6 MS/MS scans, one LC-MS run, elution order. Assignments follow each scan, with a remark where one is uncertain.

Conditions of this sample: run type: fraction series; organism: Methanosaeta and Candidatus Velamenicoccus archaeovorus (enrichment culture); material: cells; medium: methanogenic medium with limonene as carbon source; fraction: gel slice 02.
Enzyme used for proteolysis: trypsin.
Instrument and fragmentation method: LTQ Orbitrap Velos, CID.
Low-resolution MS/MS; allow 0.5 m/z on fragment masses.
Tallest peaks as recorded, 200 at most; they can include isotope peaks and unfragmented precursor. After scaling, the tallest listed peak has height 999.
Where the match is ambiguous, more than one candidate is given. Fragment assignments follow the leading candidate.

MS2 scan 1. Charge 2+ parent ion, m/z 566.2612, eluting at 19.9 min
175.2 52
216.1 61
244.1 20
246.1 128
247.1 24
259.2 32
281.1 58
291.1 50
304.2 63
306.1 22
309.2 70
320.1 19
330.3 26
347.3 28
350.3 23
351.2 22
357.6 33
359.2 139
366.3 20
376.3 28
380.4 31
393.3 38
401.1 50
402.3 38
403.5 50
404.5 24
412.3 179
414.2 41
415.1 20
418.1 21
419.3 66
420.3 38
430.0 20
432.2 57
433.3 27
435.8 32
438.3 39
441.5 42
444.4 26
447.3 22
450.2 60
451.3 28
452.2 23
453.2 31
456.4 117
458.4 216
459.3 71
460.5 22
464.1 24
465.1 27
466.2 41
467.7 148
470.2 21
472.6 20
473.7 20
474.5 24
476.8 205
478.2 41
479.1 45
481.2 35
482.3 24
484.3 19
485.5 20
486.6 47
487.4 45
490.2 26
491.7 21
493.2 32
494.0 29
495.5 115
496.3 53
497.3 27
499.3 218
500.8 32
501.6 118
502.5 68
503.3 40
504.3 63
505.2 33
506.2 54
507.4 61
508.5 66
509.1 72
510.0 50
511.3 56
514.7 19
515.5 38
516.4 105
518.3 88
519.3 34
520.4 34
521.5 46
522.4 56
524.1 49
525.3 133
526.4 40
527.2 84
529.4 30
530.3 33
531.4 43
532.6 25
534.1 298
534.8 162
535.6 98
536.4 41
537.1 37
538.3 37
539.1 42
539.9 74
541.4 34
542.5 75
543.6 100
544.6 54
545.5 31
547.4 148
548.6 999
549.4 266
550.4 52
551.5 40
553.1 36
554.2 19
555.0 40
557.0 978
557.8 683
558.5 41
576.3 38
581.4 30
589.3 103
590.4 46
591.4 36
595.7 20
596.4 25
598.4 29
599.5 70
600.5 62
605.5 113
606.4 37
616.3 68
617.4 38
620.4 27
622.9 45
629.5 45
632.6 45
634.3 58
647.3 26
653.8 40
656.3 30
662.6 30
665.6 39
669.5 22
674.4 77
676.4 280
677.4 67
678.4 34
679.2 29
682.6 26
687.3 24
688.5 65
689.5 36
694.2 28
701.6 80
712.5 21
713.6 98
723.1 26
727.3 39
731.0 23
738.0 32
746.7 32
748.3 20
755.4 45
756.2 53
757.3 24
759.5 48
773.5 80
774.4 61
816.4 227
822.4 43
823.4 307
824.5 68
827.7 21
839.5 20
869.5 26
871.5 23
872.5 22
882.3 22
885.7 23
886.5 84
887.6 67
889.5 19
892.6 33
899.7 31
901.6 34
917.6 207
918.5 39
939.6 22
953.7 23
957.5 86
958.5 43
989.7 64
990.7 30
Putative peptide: unknown

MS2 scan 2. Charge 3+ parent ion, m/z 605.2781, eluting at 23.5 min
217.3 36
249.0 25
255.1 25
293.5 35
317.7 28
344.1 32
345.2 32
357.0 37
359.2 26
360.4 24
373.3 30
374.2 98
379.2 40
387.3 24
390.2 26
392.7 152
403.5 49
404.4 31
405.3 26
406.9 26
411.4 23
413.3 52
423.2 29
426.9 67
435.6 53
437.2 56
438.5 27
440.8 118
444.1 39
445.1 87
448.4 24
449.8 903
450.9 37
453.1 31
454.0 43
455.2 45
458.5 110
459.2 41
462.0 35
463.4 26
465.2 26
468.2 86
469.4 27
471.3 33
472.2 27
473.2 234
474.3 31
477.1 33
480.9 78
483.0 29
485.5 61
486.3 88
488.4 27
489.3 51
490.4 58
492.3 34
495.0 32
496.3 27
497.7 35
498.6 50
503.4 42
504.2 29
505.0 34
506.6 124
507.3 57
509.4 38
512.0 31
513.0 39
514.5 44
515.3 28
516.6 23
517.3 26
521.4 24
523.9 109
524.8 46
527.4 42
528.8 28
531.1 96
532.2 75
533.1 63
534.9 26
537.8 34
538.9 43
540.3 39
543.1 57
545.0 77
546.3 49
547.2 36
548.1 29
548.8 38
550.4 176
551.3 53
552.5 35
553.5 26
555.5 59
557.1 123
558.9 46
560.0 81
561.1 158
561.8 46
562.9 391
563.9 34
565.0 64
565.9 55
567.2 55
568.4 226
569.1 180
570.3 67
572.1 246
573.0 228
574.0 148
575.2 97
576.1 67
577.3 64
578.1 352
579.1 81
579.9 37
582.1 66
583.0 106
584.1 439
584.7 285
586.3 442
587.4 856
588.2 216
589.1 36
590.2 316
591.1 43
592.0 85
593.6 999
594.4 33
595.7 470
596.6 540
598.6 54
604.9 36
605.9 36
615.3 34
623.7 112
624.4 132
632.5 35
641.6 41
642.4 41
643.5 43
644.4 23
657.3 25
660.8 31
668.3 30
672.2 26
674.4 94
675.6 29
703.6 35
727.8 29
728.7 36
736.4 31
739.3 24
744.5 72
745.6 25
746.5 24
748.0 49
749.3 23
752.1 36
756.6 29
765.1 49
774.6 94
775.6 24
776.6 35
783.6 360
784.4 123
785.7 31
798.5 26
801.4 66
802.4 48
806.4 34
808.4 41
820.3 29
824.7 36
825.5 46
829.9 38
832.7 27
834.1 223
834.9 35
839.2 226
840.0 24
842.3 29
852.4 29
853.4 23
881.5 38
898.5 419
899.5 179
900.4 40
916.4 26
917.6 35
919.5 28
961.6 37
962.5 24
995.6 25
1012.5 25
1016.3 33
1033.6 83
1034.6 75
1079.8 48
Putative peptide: unassigned

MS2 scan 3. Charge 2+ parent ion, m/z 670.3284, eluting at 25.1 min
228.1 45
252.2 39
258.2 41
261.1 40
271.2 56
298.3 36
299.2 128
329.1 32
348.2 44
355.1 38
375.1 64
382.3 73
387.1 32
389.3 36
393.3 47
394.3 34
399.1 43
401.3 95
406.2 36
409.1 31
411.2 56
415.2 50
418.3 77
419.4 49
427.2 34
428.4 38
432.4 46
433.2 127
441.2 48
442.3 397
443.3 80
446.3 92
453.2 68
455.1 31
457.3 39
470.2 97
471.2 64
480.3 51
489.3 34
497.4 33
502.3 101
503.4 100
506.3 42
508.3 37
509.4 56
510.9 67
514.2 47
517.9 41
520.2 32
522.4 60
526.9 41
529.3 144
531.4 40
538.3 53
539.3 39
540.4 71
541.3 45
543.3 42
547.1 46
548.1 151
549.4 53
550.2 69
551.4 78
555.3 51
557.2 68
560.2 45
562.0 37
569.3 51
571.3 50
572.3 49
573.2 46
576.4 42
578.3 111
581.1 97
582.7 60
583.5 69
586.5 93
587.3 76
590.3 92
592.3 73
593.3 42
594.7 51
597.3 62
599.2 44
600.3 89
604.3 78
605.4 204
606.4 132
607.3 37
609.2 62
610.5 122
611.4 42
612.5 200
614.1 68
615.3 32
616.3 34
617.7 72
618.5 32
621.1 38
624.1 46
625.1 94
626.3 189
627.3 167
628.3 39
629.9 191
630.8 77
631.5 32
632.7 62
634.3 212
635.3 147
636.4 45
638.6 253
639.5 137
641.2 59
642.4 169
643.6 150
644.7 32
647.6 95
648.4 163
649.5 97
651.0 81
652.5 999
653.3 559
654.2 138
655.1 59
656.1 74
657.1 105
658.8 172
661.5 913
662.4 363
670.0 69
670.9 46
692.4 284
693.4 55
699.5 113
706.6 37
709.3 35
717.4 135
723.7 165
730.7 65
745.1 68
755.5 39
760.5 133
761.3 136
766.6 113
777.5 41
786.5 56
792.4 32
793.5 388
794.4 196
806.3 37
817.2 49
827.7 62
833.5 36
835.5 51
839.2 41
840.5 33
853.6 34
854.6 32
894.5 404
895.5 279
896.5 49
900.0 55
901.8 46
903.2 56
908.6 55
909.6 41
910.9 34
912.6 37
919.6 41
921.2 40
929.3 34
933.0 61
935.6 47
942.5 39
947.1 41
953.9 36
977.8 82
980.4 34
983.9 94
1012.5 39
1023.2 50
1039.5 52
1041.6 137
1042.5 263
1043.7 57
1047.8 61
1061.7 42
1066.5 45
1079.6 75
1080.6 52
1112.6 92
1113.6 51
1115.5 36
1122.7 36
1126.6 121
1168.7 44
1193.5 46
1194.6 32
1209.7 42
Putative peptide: unassigned

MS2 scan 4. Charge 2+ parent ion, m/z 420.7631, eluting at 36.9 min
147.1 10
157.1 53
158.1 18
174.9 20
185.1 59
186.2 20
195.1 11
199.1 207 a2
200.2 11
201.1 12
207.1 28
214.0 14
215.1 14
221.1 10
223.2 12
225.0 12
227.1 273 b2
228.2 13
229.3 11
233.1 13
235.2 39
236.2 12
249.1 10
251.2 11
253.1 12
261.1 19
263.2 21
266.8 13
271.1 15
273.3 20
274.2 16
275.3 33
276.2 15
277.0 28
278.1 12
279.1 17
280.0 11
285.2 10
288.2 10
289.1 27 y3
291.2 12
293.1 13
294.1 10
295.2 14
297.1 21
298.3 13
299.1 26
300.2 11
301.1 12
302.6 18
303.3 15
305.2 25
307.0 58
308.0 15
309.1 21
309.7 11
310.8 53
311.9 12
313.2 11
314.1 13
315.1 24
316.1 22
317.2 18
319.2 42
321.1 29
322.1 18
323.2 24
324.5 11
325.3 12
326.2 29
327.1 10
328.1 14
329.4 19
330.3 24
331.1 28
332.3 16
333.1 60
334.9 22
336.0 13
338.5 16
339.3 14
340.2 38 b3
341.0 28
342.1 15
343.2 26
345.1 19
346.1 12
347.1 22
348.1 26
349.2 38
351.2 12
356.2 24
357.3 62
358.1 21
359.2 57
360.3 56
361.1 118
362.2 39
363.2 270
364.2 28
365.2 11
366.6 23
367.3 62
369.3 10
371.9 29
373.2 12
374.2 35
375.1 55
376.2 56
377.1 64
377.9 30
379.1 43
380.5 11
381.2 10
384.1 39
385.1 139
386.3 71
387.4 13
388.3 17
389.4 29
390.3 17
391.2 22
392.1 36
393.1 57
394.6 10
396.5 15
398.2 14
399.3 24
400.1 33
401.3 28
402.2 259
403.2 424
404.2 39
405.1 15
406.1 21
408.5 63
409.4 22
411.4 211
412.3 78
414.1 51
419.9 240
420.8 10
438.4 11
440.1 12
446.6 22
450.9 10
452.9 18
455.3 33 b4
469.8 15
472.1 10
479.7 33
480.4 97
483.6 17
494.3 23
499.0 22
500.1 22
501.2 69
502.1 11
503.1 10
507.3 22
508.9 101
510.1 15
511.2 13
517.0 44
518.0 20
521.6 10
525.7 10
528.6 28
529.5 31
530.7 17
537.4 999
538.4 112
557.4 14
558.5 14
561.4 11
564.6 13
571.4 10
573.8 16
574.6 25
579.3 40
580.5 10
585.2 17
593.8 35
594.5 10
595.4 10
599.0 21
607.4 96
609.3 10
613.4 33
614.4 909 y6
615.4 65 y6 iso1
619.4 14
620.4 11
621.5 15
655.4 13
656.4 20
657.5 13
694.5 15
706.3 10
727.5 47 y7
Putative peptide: LLLDPAAK
Conf.: low, 50%

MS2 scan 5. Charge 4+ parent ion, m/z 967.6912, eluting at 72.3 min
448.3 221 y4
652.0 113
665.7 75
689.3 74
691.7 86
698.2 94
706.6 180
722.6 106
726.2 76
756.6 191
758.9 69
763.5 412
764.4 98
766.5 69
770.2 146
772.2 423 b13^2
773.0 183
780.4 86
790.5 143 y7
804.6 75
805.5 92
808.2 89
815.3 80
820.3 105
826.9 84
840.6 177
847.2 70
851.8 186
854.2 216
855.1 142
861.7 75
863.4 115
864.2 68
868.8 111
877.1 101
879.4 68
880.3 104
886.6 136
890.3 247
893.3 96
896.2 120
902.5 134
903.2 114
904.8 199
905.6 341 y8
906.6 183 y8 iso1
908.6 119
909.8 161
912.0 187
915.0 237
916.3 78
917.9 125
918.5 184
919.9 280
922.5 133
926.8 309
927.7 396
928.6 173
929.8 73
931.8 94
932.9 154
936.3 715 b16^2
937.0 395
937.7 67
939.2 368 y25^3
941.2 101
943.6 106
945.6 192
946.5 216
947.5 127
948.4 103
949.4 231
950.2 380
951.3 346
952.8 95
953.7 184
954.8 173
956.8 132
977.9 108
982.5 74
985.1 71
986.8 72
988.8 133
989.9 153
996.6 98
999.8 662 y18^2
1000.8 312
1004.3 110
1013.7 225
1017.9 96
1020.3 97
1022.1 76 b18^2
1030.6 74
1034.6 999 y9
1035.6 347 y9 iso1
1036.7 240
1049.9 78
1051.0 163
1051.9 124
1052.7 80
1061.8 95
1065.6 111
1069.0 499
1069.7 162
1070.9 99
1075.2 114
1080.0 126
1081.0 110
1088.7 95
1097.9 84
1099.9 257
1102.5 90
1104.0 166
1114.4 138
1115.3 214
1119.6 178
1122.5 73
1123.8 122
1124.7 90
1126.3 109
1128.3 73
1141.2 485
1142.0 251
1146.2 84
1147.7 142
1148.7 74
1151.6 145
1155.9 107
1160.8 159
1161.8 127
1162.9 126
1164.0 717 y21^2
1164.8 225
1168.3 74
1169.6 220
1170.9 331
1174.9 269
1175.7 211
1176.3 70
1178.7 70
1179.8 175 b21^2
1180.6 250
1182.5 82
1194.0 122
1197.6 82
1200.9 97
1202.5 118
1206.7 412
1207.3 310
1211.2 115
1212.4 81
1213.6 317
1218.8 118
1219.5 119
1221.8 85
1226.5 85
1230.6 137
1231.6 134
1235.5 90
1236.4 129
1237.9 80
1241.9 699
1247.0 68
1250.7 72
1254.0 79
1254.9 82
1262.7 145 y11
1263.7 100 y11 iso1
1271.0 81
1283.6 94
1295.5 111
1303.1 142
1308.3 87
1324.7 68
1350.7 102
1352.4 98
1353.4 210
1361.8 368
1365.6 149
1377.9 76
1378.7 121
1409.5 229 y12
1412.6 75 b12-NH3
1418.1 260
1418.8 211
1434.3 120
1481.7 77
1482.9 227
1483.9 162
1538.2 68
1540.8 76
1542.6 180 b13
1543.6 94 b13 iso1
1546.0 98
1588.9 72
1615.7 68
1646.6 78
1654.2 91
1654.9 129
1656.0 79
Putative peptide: DVSENTEYDKM[Oxidation]TIQTVTADSITM[Oxidation]DIEDNDITLSK
Conf.: fairly high, 90%

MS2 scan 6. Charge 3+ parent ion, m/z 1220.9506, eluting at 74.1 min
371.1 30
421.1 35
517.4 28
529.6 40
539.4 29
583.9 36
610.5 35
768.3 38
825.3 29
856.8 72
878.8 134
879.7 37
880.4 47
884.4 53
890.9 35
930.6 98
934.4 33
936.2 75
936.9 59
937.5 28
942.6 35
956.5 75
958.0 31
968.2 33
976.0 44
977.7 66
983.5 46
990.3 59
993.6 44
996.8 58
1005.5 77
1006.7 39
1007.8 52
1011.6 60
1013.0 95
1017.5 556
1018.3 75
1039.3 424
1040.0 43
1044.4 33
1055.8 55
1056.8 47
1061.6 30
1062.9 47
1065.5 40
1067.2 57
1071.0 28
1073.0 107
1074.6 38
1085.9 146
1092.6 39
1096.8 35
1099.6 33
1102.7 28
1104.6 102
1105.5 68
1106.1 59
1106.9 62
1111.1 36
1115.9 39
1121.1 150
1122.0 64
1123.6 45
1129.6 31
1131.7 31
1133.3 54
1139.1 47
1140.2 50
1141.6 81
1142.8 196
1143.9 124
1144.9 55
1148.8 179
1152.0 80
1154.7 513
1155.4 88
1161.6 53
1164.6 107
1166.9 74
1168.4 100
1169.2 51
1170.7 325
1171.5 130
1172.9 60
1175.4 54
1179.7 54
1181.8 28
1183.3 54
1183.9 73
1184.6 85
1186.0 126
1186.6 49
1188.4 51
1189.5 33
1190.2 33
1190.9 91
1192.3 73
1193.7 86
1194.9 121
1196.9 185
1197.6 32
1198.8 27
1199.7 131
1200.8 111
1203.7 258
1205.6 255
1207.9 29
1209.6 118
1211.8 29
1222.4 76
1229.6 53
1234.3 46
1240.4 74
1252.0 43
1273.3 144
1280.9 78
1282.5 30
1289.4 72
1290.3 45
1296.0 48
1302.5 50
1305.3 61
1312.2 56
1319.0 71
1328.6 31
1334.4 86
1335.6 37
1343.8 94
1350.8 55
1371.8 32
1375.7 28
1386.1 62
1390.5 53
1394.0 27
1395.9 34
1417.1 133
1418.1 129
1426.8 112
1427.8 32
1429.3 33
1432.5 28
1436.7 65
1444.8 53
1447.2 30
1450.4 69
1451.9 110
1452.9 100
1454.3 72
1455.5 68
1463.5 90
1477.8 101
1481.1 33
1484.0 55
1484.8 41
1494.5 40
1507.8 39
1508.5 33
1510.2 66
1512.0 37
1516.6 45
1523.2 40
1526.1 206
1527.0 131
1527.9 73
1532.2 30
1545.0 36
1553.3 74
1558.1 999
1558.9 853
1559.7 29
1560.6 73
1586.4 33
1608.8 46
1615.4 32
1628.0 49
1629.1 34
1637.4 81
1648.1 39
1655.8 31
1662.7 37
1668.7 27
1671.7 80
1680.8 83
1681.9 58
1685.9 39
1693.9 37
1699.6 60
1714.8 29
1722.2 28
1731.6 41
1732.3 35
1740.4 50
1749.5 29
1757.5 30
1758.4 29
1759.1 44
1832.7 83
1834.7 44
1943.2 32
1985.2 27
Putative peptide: unidentified